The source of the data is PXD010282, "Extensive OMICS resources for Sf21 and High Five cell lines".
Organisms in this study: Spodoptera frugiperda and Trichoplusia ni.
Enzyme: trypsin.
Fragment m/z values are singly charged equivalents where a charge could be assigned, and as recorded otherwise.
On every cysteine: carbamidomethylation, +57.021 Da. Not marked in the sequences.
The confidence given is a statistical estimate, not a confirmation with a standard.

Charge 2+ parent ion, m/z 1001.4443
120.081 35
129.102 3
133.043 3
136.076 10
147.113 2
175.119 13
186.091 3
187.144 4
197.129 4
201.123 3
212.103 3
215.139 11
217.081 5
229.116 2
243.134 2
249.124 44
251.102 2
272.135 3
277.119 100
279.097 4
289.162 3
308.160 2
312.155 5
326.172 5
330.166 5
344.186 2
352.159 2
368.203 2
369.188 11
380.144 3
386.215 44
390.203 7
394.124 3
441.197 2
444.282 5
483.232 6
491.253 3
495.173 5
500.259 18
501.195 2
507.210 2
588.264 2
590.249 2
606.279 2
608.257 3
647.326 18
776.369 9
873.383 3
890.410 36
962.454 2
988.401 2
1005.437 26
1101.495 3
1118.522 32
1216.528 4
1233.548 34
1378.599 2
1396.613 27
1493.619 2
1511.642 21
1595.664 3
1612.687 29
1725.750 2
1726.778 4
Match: FEITDYDLDNEFNPNR
Confidence in the match: firm, 99%
Molecular formula: C88H124N22O32; Mass error: -0.6 ppm; Explained intensity: 92%; Residues whose order the peaks leave open: F1-E2
Peak labels: 175.119: y1, 289.162: y2, 386.215: y3, 500.259: y4, 647.326: y5, 776.369: y6, 890.410: y7, 1005.437: y8, 1118.522: y9, 1233.548: y10, 1396.613: y11, 1511.642: y12, 1612.687: y13, 277.119: b2, 390.203: b3, 491.253: b4, 606.279: b5, 272.135: y2-NH3, 368.203: y3-H2O, 369.188: y3-NH3, 483.232: y4-NH3, 873.383: y7-NH3, 1101.495: y9-NH3, 1216.528: y10-NH3, 1378.599: y11-H2O, 1493.619: y12-H2O, 1595.664: y13-NH3, 588.264: b5-H2O, 249.124: a2, 187.144: IT-CO internal, 197.129: IT-H2O internal, 212.103: NP internal, 215.139: IT internal, 217.081: TD internal, 243.134: EI internal, 251.102: DY-CO internal, 279.097: DY internal, 312.155: ITD-H2O internal, 330.166: ITD internal, 380.144: TDY internal, 394.124: DYD internal, 495.173: TDYD internal, 507.210: DYDL internal, 120.081: imm F, 136.076: imm Y